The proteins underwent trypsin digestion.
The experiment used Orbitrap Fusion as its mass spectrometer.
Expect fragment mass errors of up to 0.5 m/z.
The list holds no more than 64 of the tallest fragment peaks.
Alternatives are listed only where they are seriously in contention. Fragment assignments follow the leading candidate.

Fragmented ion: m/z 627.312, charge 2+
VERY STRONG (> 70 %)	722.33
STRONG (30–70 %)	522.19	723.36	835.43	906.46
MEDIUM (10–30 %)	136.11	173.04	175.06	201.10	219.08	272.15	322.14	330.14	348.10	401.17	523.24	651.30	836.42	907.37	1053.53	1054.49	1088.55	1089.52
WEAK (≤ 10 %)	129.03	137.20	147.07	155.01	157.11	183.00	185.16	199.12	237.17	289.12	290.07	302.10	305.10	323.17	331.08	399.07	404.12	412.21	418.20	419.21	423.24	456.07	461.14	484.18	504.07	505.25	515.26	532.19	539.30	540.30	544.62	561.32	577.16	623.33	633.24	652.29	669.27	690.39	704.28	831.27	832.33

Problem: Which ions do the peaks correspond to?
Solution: 175.06 (y(1) +R); 322.14 (y(2) +F); 522.19 (y(4) +AE); 651.30 (y(5) +E); 722.33 (y(6) +A); 835.43 (y(7) +L); 418.20 (y(7)^2); 906.46 (y(8) +A); 1053.53 (y(9) +F); 201.10 (b(2) +EA); 348.10 (b(3) +F); 419.21 (b(4) +A); 532.19 (b(5) +L); 157.11 (y(1)-18); 305.10 (y(2)-17); 633.24 (y(5)-18); 704.28 (y(6)-18); 183.00 (b(2)-18); 330.14 (b(3)-18); 401.17 (b(4)-18); 515.26 (b(5)-17); 173.04 (a(2)); 523.24 (y(4) 13C); 652.29 (y(5) 13C); 723.36 (y(6) 13C); 836.42 (y(7) 13C); 907.37 (y(8) 13C); 1054.49 (y(9) 13C)

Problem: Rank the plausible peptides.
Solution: EAFALAEAEFR
Probability correct: 99%

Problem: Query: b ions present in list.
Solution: b2, b3, b4 and b5.